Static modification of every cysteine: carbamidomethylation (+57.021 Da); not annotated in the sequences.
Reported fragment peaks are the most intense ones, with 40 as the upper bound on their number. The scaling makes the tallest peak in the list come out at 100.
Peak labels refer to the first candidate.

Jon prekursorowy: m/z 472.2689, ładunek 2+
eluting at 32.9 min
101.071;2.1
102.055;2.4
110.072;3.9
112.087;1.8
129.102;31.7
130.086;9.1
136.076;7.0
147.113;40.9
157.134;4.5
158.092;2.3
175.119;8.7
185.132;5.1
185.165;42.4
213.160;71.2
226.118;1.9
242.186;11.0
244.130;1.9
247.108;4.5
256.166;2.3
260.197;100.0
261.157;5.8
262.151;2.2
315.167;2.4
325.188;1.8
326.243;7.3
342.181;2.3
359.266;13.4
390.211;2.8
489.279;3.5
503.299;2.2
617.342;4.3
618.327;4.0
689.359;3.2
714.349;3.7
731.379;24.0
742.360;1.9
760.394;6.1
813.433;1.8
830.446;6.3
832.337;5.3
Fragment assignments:
  175.12 y1 +R
  262.15 y2 +S
  390.21 y3 +Q
  503.30 y4 +L
  617.34 y5 +N
  731.38 y6 +N
  830.45 y7 +V
  213.16 b2 +IV
  158.09 y1-NH3
  714.35 y6-NH3
  185.17 a2
  101.07 imm Q
  112.09 imm R-NH3
ID: IVNNLQSR
How sure: almost certain
Mods: none
Chemical formula: C39H70N14O13
Precursor error: -1.5 ppm
Explained intensity: 38%
Backbone bonds with an ion: 7 of 7
Residues whose order the peaks leave open: none

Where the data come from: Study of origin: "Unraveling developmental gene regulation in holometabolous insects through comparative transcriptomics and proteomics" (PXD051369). Sample organism: Bombyx mori. The sample: material: whole animal; time: egg, freshly laid (white); stage: egg. Enzymatic digestion was performed using trypsin. Spectra were acquired by HCD fragmentation; the instrument was Orbitrap Exploris 480.